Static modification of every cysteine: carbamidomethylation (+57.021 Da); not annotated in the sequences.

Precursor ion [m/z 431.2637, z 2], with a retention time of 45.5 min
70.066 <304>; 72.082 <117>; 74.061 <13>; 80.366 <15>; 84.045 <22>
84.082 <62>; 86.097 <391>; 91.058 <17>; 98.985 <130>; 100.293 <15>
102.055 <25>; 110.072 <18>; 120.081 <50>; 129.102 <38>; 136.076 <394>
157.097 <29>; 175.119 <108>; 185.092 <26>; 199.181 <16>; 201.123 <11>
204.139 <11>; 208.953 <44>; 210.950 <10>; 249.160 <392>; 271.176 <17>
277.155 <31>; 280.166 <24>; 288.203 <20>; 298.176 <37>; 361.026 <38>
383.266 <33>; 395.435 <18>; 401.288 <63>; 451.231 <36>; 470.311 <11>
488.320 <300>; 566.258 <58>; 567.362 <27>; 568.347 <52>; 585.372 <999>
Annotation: 175.119 [y1] | 288.203 [y2] | 401.288 [y3] | 488.320 [y4] | 585.372 [y5] | 277.155 [b2] | 271.176 [y2-NH3] | 470.311 [y4-H2O] | 567.362 [y5-H2O] | 568.347 [y5-NH3] | 249.160 [a2] | 157.097 [internal-PS-CO] | 185.092 [internal-PS] | 201.123 [internal-SL] | 280.166 [internal-IPS-H2O] | 298.176 [internal-IPS] | 70.066 [imm P] | 86.097 [imm L/I] | 136.076 [imm Y]
Possible sequences:
1) YIPSLIR (99%)
Modifications: none | Precursor mass error: +1.0 ppm | Explained intensity: 80% | Source protein: Putative malic enzyme (A0A3Q0KMA4) | Species: Schistosoma mansoni | Order not fixed by the main ion series: Y1-I2

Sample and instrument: organism=Schistosoma mansoni. The protease here was trypsin.